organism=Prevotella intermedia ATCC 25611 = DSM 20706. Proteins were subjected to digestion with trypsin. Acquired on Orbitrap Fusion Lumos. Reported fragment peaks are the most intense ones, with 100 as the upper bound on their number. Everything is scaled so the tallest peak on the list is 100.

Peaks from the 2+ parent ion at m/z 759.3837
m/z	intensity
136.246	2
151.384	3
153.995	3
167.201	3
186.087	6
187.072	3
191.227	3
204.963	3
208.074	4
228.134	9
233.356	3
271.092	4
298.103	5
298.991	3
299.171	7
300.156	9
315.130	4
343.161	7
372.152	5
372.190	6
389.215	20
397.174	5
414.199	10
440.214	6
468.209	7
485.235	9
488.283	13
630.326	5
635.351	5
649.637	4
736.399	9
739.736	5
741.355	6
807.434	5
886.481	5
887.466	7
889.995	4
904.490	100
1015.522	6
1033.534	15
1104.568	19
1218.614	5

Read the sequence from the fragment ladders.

The 2+ precursor ion, m/z 759.3837, has neutral mass 1516.753 Da.

y series, C-terminal end first, starting from the mass of water plus a proton (19.018):
y ion 389.215: +370.197 = a stretch of undetermined residues
y ion 488.283: +99.068 = V
y ion 635.351: +147.068 = F
y ion 736.399: +101.048 = T
y ion 807.434: +71.035 = A
y ion 904.490: +97.056 = P
y ion 1033.534: +129.044 = E
y ion 1104.568: +71.034 = A
y ion 1218.614: +114.046 = N
Intact peptide (MH+) less the final y ion: 299.15 = a gap, perhaps L/I + W

b series, read from the N-terminus, beginning at a proton (1.007):
b ion 187.072: +186.065 = a gap, perhaps W, or A + D, or E + G
b ion 300.156: +113.084 = L/I
b ion 414.199: +114.043 = N
b ion 485.235: +71.036 = A

So far the sequence reads [186.065]LNAEPATFV[370.197], with masses in place of the unread parts. Mass does not tell L from I, so L stands for either.

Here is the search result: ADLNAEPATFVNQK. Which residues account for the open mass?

The gap of 186.065 is AD, calculated 186.064.
The gap of 370.197 is NQK, calculated 370.196.
Calculated mass 1516.752 Da; observed 1516.753 Da.

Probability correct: 99%
Ions assigned: 904.490 y8 | 389.215 y3 | 1104.568 y10 | 1033.534 y9 | 488.283 y4 | 414.199 b4 | 485.235 b5 | 736.399 y6 | 228.134 internal LN | 300.156 b3 | 887.466 y8-NH3 | 468.209 b5-NH3 | 343.161 internal DLN | 299.171 internal LNA | 372.190 y3-NH3 | 1015.522 y9-H2O | 186.087 internal NA | 807.434 y7 | 397.174 b4-NH3 | 1218.614 y11 | 886.481 y8-H2O | 630.326 internal PATFVN | 635.351 y5 | 315.130 internal NAE | 187.072 b2